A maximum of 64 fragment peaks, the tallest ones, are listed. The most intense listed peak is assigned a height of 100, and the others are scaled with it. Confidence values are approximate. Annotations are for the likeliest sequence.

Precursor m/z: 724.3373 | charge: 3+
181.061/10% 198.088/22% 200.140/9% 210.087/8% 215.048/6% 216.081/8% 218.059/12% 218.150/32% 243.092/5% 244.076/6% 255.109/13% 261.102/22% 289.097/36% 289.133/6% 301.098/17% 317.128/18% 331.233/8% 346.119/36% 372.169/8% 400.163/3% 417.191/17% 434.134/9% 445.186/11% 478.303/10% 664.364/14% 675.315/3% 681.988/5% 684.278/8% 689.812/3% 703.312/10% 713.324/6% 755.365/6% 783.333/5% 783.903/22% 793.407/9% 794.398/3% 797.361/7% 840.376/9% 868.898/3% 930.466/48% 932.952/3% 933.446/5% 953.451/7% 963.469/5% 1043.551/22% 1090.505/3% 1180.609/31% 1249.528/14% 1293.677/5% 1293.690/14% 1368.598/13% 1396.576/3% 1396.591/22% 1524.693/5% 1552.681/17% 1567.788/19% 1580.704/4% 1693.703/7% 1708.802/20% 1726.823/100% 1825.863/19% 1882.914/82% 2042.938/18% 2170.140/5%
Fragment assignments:
218.150	y2
331.233	y3
478.303	y4
664.364	y6
793.407	y7
930.466	y8
1043.551	y9
1180.609	y10
1293.690	y11
783.903	y14++
1726.823	y15
1882.914	y17
2042.938	y18
289.097	b2
346.119	b3
445.186	b4
689.812	b12++
1693.703	b15
200.140	y2-H2O
1708.802	y15-H2O
932.952	y17-H2O++
933.446	y17-NH3++
261.102	a2
417.191	a4
218.059	int C[Carbamidomethyl]G
317.128	int C[Carbamidomethyl]GV
434.134	int C[Carbamidomethyl]GTD
Interpretation: [Carbamidomethyl]-AC[Carbamidomethyl]GVC[Carbamidomethyl]GTDLHIHEGEFIAK [probable]
Modified residues: carbamidomethylation on the N-terminus, carbamidomethylation on C2 and carbamidomethylation on C5
Elemental formula: C92H143N27O30S2
Precursor mass error: -1.6 ppm
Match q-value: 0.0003
Source protein: Enoyl reductase (ER) domain-containing protein (BJF96_g212, A0A2J8F1L9)
Observed mass: 2169.990 Da

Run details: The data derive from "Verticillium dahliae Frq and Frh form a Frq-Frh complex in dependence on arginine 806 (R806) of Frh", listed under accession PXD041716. Sample organism: Verticillium dahliae JR2. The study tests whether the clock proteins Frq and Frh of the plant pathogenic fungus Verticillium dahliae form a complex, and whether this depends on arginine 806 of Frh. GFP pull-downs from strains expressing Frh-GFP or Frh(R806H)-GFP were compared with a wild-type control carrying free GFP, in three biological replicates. Experimental condition: strain: JR2; material: mycelium; medium: simulated xylem medium; time: 2 days; extract: GFP pull-down eluate. The protease here was trypsin. Which instrument? Q Exactive HF. Fragments with a clear isotope pattern were recalculated as singly charged ions.